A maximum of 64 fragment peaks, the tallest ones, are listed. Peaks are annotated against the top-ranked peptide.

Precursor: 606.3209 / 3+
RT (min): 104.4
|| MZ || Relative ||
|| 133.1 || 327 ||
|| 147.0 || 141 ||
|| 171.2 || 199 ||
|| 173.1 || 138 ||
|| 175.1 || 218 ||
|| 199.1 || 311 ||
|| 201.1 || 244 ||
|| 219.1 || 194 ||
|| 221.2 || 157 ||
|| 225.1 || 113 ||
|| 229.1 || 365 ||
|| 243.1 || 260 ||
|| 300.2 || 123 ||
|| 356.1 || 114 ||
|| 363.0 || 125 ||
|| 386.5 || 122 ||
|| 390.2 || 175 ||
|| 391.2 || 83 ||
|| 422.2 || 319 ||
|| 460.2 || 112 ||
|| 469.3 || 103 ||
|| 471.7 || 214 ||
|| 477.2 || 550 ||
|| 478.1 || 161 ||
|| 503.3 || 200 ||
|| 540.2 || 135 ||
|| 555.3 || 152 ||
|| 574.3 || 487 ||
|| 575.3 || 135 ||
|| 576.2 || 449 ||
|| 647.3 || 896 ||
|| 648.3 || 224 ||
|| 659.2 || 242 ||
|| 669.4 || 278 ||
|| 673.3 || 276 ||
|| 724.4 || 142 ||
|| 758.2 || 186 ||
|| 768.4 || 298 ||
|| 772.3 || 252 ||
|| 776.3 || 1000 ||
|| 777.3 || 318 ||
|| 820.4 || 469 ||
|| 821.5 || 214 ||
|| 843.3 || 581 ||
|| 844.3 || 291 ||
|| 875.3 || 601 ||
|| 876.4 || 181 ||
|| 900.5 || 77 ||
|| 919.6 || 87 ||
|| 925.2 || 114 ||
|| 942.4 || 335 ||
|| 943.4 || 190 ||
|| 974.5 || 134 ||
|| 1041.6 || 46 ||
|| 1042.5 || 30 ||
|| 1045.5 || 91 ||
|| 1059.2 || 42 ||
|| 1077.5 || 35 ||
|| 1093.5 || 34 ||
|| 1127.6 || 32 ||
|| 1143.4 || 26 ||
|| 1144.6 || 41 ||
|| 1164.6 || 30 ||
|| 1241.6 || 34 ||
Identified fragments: -
First choice: unidentified

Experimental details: Peptides were produced with trypsin as the protease. MS/MS on Orbitrap Fusion, fragmentation by HCD. Fragment tolerance: 0.5 m/z.